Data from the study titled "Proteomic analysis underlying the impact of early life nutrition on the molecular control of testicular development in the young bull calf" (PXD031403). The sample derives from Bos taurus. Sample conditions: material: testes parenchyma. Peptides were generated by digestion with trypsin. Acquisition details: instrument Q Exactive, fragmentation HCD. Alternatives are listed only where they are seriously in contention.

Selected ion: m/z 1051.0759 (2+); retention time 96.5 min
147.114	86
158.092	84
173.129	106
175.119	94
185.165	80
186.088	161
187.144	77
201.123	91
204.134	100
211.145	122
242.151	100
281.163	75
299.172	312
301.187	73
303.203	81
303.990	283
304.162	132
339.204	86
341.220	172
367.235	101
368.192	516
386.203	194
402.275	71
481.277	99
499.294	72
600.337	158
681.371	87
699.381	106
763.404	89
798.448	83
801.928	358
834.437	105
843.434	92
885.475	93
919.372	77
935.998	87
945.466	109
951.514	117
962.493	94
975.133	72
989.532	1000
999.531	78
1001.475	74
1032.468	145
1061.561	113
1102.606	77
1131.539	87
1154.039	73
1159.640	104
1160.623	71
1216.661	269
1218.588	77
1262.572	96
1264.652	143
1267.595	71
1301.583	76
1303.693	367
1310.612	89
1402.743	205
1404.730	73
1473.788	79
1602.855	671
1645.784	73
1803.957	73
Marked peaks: 147.11 (y1); 989.53 (y9); 1102.61 (y10); 1159.64 (y11); 1216.66 (y12); 1303.69 (y13); 1402.74 (y14); 1473.79 (y15); 341.22 (b3); 699.38 (b6); 798.45 (b7); 885.48 (b8); 999.53 (b10); 201.12 (y2-NH3); 936.00 (y18-H2O++); 681.37 (b6-H2O); 185.17 (a2)
Leading candidate: VLQWTAVSGGLPPSEITFAK
Estimated confidence: strong, 90%
PTMs: none | Formula: C98H153N23O28 | Monoisotopic mass: 2100.1255 Da | Precursor mass error: +5.6 ppm | Explained intensity: 33% | Bond coverage: 9 of 19 | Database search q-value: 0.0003
Likely also present: NAISLPQLNQAAYDSLVVGK, 2+, precursor 1051.07. Ions: 186.09 (b2); 204.13 (y2); 299.17 (b3); 303.20 (y3); 386.20 (b4); 402.28 (y4); 951.51 (y9); 1264.65 (y12); 1602.86 (y15)